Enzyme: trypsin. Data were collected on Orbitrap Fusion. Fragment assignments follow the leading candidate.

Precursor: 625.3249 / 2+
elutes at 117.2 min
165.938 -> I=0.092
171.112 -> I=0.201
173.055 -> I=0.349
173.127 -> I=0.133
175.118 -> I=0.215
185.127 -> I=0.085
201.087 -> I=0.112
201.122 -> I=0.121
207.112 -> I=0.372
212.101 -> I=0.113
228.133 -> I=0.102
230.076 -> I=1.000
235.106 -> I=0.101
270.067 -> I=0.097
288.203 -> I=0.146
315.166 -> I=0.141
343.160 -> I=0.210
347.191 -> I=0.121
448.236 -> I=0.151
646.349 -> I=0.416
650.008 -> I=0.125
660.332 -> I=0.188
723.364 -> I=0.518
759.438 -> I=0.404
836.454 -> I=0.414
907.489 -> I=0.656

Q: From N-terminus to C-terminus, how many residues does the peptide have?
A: The peptide is 12 residues long.

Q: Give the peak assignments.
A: 347.19 y3, 448.24 y4, 723.36 y6, 836.45 y7, 907.49 y8, 173.06 b2, 230.08 b3, 343.16 b4, 315.17 a4, 171.11 internal GI, 185.13 internal IA, 201.09 internal AE, 228.13 internal GGI

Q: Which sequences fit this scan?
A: DGGIALFQTAEK - near certain

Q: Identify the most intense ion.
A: The peak at m/z 230.076 is b3: the first 3 residues (DGG), charge 1+.

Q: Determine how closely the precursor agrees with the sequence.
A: theoretical_mz=625.3248; error=+0.2 ppm.

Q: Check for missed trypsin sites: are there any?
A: No.

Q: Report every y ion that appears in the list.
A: y3, y4, y6, y7 and y8.